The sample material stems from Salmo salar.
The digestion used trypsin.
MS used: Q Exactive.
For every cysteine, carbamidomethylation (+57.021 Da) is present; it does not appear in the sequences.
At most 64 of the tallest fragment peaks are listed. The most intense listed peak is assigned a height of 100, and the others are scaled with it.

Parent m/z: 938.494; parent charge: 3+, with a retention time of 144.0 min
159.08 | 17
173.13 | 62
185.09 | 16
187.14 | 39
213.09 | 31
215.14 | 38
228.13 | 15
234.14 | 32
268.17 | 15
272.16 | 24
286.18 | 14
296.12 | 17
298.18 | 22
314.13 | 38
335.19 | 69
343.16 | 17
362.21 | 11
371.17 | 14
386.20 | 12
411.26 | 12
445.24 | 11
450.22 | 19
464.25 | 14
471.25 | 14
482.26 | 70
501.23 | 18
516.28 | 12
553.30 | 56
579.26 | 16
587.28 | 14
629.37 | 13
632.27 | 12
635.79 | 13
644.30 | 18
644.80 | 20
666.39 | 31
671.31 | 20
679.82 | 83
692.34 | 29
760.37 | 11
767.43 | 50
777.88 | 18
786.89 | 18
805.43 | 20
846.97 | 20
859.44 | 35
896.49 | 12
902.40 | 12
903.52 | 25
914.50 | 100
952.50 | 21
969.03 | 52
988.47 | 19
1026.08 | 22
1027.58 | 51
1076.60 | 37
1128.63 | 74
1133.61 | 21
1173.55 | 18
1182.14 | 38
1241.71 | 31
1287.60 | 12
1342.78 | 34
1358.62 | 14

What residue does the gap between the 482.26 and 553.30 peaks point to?
With a residue mass of 71.04, alanine (A) matches the gap of 71.04.

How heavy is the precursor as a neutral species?
It comes to 2812.460 Da, via (m/z − 1.00728) × 3.

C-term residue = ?
Lysine, i.e. K.

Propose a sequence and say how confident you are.
SALNDMKVENANALTITLFTLAFTSK, 99%

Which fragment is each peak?
914.50 -> y(8), 679.82 -> b(13)^2, 1128.63 -> y(10), 482.26 -> y(4), 335.19 -> y(3), 553.30 -> y(5), 969.03 -> y(18)-H2O^2, 1027.58 -> y(9), 767.43 -> y(7), 187.14 -> internal LT-CO, 215.14 -> internal LT, 859.44 -> b(8), 1342.78 -> y(12), 234.14 -> y(2), 666.39 -> y(6), 1241.71 -> y(11), 272.16 -> b(3), 671.31 -> b(13)-NH3^2, 644.80 -> b(12)^2 13C, 988.47 -> b(9), 644.30 -> b(12)^2, 501.23 -> b(5), 777.88 -> b(15)-H2O^2, 1173.55 -> b(11), 786.89 -> b(15)^2, 343.16 -> internal LND, 159.08 -> b(2), 228.13 -> internal LN, 268.17 -> internal ALT-H2O, 471.25 -> internal KVEN, 286.18 -> internal ALT, 587.28 -> b(11)^2, 1358.62 -> b(13), 464.25 -> y(4)-H2O, 371.17 -> internal NANA, 635.79 -> b(12)-NH3^2, 1287.60 -> b(12), 386.20 -> b(4), 632.27 -> b(6), 896.49 -> y(8)-H2O, 760.37 -> b(7), 362.21 -> internal TLF

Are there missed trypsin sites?
The missed-cleavage count is 1, with no cut after K7.

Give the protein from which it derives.
Apolipoprotein B-100 isoform X1 (apobb.1, A0A1S3M8X5), residues 1650 to 1675.

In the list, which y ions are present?
y2, y3, y4, y5, y6, y7, y8, y9, y10, y11 and y12.

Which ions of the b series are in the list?
b2, b3, b4, b5, b6, b7, b8, b9, b11, b12, b13 and b15.